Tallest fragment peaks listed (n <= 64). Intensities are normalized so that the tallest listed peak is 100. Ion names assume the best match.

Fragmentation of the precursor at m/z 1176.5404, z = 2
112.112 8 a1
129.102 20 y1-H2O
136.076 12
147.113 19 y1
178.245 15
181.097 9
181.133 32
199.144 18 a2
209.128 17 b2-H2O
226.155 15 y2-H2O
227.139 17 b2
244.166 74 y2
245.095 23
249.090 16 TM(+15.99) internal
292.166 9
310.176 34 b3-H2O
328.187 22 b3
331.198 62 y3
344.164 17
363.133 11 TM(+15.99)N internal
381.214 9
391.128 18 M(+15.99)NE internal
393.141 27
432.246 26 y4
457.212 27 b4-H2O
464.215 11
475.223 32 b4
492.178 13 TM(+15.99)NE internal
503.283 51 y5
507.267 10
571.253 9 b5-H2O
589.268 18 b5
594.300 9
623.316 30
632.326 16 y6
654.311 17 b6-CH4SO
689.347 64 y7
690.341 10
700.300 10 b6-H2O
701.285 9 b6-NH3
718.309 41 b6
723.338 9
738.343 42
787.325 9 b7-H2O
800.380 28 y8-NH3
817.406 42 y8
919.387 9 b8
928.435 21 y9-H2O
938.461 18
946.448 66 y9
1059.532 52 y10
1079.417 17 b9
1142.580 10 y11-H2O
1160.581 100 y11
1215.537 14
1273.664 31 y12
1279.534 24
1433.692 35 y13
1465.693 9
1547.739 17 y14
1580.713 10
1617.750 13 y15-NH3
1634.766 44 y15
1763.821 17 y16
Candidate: (+26.02)-LSTM(+15.99)NESNC(+57.02)ITLEQGEATSPK
Est. probability: 80%
Other contenders: anything else - 20%
Precursor neutral mass: 2351.066 Da

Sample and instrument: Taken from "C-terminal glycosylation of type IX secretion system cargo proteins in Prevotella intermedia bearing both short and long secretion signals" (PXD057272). Species of origin: Prevotella intermedia ATCC 25611 = DSM 20706. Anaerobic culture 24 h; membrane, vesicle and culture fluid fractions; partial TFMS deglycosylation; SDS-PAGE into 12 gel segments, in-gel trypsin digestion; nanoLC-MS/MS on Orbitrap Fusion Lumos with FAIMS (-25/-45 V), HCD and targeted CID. Recorded for this sample: strain: ATCC 25611; medium: brain-heart infusion and tryptic soy broth with hemin, vitamin K and cysteine; time: 24 h growth. Protease used: trypsin. Mass spectrometer: Orbitrap Fusion Lumos.